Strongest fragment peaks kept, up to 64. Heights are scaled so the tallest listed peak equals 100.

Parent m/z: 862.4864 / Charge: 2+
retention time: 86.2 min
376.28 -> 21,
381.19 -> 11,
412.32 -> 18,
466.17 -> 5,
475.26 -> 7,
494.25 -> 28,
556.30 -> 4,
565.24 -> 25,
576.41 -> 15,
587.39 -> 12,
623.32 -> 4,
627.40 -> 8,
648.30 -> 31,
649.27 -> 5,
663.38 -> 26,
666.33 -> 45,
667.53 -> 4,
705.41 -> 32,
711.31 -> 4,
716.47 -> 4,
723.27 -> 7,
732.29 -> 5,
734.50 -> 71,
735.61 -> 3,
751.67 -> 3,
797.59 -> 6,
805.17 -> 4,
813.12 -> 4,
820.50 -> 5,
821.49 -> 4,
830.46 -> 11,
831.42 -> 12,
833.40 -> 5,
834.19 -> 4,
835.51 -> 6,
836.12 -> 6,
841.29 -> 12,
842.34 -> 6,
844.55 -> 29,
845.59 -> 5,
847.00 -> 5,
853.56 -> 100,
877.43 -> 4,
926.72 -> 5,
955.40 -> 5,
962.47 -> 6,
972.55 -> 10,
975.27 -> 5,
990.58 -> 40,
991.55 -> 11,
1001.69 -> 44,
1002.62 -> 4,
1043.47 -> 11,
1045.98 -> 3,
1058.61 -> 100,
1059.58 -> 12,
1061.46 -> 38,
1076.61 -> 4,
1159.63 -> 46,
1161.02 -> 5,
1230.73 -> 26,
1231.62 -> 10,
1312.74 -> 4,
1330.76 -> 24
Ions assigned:
* 376.28 = y1
* 381.19 = b1
* 466.17 = a2
* 475.26 = y2
* 494.25 = b2
* 565.24 = b3
* 576.41 = y3
* 648.30 = b4-H2O
* 663.38 = y4
* 666.33 = b4
* 705.41 = b5-H2O
* 716.47 = y5-H2O
* 723.27 = b5
* 734.50 = y5
* 735.61 = y5 isotope
* 820.50 = b6
* 830.46 = y6-NH3
* 853.56 = parent-H2O++
* 877.43 = b7
* 962.47 = a8
* 972.55 = b8-H2O
* 990.58 = b8
* 991.55 = b8 isotope
* 1001.69 = y8
* 1002.62 = y8 isotope
* 1043.47 = b9-H2O
* 1058.61 = y9
* 1059.58 = y9 isotope
* 1061.46 = b9
* 1159.63 = y10
* 1230.73 = y11
* 1330.76 = b12-H2O
Possible sequences:
- (tmt)-C(triox)LATGPGIASTVK(tmt) 0.90
Modified residues: a TMT 6/10/11-plex tag on the N-terminus, trioxidation on C1 and a TMT 6/10/11-plex tag on K13
Molecular formula: C68[13C]8H132N16[15N]2O24S
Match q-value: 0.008
Protein's organism: Homo sapiens

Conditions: Sample species: Homo sapiens. Experimental condition: fraction: 17. Protein digestion was performed with trypsin. Fragmentation by CID; spectra measured on Orbitrap Fusion Lumos. Expect fragment mass errors of up to 0.5 m/z.